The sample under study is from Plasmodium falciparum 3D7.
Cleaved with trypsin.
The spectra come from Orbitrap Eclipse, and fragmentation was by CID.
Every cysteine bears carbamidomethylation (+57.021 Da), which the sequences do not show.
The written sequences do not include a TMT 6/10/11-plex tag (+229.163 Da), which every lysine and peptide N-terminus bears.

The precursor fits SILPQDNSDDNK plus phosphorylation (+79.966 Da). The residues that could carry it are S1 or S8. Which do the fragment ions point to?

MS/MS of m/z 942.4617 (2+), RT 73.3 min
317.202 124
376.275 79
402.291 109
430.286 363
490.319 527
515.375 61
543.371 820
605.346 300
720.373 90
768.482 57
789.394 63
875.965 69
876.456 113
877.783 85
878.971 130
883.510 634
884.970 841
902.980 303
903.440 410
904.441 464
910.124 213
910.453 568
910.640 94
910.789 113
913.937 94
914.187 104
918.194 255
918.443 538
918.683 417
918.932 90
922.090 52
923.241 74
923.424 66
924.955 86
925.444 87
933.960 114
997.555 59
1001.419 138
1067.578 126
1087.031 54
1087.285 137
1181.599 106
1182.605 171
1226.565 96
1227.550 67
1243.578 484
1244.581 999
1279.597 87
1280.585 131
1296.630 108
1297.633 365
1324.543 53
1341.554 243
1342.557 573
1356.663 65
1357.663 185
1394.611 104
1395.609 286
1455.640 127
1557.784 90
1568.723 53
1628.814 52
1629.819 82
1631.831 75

The modification is assigned to S8: SILPQDNS[Phospho]DDNK. Putting the modification on S8 matches b2 at 430.286, b3 at 543.371 and b6 at 883.510; putting it on S1 does not.

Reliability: very strong, 99%
Peak identities: 376.275 is y1, 490.319 is y2, 605.346 is y3, 720.373 is y4, 1001.419 is y6, 1341.554 is y9, 317.202 is b1, 430.286 is b2, 543.371 is b3, 768.482 is b5, 883.510 is b6, 997.555 is b7, 1394.611 is b10, 789.394 is y5-H3PO4, 903.440 is y6-H3PO4, 1243.578 is y9-H3PO4, 1356.663 is y10-H3PO4, 1181.599 is b9-H3PO4, 1296.630 is b10-H3PO4, 402.291 is a2, 515.375 is a3, 904.441 is y6-H3PO4+i